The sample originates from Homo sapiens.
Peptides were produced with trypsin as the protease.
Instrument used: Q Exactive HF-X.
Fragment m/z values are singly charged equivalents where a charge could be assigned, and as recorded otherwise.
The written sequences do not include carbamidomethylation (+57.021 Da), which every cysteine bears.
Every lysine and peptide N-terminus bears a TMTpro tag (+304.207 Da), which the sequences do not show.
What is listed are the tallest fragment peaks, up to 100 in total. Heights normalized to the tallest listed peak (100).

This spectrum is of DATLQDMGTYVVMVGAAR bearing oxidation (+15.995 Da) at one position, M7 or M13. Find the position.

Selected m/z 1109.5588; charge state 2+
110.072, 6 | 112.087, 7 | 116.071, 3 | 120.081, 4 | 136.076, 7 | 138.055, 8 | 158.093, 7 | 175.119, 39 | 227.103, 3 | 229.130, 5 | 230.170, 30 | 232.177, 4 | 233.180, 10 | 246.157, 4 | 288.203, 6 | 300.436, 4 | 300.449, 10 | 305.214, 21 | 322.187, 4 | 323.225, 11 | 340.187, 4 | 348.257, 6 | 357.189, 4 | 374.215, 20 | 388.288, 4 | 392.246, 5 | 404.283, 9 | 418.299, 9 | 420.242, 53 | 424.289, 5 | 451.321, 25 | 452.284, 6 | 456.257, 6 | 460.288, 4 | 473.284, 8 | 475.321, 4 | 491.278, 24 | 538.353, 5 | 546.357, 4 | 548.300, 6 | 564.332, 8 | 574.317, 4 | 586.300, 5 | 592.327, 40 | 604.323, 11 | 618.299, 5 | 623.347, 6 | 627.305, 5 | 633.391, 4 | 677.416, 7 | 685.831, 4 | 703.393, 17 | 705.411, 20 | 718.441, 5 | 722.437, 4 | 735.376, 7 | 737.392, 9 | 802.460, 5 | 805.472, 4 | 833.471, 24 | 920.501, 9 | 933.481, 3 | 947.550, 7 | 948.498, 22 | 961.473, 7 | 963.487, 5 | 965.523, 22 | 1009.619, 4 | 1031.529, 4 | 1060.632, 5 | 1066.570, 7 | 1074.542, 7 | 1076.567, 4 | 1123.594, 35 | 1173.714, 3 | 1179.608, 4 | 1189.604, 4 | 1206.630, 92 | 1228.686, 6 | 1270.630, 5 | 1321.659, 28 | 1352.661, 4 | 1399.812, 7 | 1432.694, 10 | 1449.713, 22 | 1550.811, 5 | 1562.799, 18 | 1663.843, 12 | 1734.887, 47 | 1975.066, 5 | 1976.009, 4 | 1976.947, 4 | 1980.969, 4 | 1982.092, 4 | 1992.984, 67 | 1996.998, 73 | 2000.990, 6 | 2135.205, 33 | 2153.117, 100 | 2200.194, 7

Evidence: y7 at 703.393, y9 at 965.523 and y11 at 1123.594. Fits M7. Does not fit M13. The modification resides on M7; written in full, DATLQDM(+15.99)GTYVVMVGAAR.

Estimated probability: 0.99
Ion assignments: 112.087 is Imm-R-NH3; 136.076 is Imm-Y; 158.093 is y1-NH3; 175.119 is y1; 229.130 is y2-NH3; 246.157 is y2; 305.214 is tag ion; 357.189 is y4-NH3; 374.215 is y4; 392.246 is a1; 420.242 is b1; 456.257 is y5-NH3; 473.284 is y5; 491.278 is b2; 564.332 is a3; 574.317 is b3-H2O; 592.327 is b3; 604.323 is y6; 627.305 is y12-NH3++; 677.416 is a4; 703.393 is y7; 705.411 is b4; 802.460 is y8; 805.472 is a5; 833.471 is b5; 920.501 is a6; 948.498 is b6; 965.523 is y9; 1031.529 is b7-CH4SO; 1066.570 is y10; 1123.594 is y11; 1189.604 is b9-CH4SO; 1206.630 is y12-CH4SO; 1270.630 is y12; 1321.659 is y13-CH4SO; 1352.661 is b10-CH4SO; 1449.713 is y14-CH4SO; 1550.811 is b12-CH4SO; 1562.799 is y15-CH4SO; 1663.843 is y16-CH4SO; 1734.887 is y17-CH4SO